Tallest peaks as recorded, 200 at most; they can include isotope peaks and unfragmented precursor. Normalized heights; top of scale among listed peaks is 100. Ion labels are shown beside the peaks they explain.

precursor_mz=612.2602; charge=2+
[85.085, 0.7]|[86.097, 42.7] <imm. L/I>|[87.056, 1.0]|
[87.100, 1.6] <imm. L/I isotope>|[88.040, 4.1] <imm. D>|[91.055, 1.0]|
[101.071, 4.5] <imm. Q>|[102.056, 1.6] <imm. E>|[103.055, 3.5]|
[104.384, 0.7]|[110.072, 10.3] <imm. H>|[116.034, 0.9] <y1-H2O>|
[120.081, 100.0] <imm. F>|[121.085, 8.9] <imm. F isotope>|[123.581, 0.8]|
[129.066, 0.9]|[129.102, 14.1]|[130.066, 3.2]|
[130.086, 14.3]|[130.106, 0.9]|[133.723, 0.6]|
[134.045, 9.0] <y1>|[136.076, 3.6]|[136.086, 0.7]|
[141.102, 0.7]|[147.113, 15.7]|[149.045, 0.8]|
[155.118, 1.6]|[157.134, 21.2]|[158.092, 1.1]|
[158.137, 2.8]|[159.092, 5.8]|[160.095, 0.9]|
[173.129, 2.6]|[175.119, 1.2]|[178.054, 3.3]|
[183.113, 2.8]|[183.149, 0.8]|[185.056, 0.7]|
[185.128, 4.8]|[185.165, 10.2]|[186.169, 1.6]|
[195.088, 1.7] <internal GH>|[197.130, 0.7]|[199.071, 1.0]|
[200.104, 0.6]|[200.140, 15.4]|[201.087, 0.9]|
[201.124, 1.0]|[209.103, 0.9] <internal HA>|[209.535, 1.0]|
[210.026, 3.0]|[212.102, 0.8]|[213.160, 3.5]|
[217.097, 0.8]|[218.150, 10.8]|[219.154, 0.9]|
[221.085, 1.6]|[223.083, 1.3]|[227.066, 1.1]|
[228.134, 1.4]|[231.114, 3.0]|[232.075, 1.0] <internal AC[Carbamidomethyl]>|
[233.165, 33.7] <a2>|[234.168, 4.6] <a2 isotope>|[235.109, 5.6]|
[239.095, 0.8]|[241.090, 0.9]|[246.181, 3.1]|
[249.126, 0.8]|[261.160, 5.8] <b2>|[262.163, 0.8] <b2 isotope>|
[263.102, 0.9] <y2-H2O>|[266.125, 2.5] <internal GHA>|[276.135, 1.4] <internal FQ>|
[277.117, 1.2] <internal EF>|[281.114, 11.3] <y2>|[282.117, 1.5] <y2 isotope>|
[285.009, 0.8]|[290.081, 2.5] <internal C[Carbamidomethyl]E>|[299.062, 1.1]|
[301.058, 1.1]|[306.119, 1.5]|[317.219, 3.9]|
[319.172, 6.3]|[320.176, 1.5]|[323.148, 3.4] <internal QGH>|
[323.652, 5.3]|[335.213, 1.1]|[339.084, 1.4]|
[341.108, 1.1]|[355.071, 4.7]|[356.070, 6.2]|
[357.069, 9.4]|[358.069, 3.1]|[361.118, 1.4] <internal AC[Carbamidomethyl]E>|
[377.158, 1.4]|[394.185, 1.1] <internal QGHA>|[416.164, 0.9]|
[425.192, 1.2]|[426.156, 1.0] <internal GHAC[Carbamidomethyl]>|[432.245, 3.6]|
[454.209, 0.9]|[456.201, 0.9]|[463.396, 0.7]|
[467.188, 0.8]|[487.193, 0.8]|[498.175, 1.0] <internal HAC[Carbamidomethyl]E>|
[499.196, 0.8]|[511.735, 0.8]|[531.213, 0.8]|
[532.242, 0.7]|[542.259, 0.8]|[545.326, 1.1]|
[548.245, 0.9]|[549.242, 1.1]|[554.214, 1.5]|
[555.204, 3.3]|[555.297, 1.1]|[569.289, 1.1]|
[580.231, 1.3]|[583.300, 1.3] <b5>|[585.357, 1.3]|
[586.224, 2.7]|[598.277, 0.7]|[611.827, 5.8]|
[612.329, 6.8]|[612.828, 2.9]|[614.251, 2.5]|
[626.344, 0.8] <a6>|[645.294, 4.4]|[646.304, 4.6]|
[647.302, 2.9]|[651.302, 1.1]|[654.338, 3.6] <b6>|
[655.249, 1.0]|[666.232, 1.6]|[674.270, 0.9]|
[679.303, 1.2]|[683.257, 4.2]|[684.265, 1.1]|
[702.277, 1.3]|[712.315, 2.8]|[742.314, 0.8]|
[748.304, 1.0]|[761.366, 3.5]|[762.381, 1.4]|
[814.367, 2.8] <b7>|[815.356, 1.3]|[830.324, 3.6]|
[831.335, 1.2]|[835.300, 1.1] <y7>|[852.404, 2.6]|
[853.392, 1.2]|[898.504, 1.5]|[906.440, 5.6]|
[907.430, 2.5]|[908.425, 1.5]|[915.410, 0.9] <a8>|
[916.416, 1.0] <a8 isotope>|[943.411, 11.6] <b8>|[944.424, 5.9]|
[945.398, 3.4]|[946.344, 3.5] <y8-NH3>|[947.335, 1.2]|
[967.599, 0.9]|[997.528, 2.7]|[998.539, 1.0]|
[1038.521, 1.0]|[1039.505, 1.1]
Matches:
* LFQGHAC[Carbamidomethyl]EFD | 99%
PTMs: carbamidomethylation on C7
Calculated monoisotopic mass: 1222.5077 Da
Cleavages seen: 7 of 9
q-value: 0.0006
Protein match: Adenine methyltransferase (F7218_06125, A0A7K1P136)
Location: 321-330
Measured neutral mass: 1222.506 Da

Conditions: Conditions of this sample: organism: Helicobacter pylori. Peptides were produced with trypsin as the protease.